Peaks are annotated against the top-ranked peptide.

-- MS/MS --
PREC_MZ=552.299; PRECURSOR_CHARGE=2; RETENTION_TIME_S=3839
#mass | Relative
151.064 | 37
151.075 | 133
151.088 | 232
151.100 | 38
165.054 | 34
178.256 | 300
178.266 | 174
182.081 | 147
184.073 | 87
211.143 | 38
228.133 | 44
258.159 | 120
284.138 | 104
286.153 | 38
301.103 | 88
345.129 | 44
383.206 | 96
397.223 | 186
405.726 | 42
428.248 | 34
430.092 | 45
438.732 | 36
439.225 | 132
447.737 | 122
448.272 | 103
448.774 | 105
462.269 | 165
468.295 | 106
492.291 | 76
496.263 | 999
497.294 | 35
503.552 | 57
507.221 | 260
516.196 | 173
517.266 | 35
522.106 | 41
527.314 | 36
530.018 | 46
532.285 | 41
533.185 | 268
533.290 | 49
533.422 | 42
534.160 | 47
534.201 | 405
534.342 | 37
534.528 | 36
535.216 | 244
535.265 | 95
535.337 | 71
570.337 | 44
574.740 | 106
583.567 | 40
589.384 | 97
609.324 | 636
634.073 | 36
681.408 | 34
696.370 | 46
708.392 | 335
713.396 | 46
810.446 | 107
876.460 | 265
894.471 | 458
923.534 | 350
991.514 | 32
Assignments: 182.081 (y1 +Y), 876.460 (y7), 438.732 (y7++), 228.133 (b2 +QV), 609.324 (b5 +FPH)
Proposed sequence: QVFPHLSLY (less likely, 30%); another sequence or form (more likely than not, 70%)
Observed mass: 1102.583 Da
Another precursor seems to contribute: LPWVGKELY/2 at m/z 552.81, with 211.143 (b2), 397.223 (b3), 681.408 (b6), 708.392 (y6), 810.446 (b7), 894.471 (y7), 923.534 (b8)

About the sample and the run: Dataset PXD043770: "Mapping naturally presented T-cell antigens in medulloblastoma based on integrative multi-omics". The material is from Homo sapiens. Protease digestion: not performed. Acquired on Orbitrap Fusion Lumos with CID.